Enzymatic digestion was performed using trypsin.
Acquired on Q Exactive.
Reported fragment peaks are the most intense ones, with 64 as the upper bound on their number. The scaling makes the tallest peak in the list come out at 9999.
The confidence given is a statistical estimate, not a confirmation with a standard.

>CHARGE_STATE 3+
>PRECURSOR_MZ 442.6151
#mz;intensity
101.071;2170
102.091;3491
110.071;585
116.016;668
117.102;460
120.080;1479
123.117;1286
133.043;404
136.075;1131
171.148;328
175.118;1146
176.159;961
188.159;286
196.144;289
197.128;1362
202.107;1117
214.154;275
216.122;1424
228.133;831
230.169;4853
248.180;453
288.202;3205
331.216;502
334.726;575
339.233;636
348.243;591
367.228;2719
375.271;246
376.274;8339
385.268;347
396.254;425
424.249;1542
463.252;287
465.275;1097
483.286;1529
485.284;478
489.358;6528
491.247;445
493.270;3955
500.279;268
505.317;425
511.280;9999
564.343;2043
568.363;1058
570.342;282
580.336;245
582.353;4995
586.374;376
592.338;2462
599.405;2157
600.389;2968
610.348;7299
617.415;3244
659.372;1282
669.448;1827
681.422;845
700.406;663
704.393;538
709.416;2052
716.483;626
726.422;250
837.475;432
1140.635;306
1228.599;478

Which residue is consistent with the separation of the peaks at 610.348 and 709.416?
The gap is 99.068, which matches valine (V), residue mass 99.068.

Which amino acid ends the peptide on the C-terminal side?
The residue is lysine (K).

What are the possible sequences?
1. (tmt)-HGSVVQLK(tmt)	0.99

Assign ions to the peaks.
376.274	y1
489.358	y2
617.415	y3
716.483	y4
367.228	b1
424.249	b2
511.280	b3
610.348	b4
709.416	b5
837.475	b6
599.405	y3-H2O
600.389	y3-NH3
493.270	b3-H2O
592.338	b4-H2O
339.233	a1
396.254	a2
483.286	a3
582.353	a4
681.422	a5
228.133	internal-VQ
101.071	immonium Q
110.071	immonium H
230.169	cleaved tag